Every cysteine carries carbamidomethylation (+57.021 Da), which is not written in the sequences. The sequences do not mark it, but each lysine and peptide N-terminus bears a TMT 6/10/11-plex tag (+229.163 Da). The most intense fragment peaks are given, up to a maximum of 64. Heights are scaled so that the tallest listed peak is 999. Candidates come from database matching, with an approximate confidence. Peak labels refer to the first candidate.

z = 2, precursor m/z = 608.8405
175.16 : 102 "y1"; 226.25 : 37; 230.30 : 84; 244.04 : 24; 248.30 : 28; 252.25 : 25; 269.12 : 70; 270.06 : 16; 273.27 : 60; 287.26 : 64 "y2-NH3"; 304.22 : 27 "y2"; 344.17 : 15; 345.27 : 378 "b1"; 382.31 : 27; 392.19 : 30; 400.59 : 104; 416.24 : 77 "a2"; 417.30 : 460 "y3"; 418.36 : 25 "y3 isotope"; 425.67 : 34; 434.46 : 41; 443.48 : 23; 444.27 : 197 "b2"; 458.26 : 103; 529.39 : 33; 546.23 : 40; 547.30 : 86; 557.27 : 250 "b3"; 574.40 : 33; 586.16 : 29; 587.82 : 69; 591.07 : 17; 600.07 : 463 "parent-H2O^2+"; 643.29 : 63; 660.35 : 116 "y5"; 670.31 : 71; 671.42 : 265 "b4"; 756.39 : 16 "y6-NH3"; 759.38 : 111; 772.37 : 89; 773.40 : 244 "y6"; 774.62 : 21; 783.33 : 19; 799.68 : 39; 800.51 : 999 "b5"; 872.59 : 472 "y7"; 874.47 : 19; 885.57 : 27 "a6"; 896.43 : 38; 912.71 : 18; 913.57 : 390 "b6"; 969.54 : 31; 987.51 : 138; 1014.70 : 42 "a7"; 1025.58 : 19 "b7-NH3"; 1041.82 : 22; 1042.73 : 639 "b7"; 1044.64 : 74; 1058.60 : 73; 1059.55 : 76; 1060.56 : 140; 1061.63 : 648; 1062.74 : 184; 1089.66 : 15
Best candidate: DVLNEIER
Confidence: secure
PTMs: only the fixed ones; Chemical formula: C49[13C]4H90N13[15N]O18; Calculated monoisotopic mass: 1215.6662 Da; Share of listed intensity explained: 64%; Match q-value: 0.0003; Source protein: T-complex protein 1 subunit gamma (PAPYR_254, A0ABQ8UV95); Protein positions: 393-400; Organism: Paratrimastix pyriformis; Precursor neutral mass: 1215.666 Da

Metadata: Organism of origin: Paratrimastix pyriformis. Sample details: material: cells; tmt channels: differential centrifugation subcellular fractions (LOPIT). Digestion protease: trypsin. The spectra come from Orbitrap Fusion, and fragmentation was by CID. MS2 resolution: low (0.5 m/z tolerance).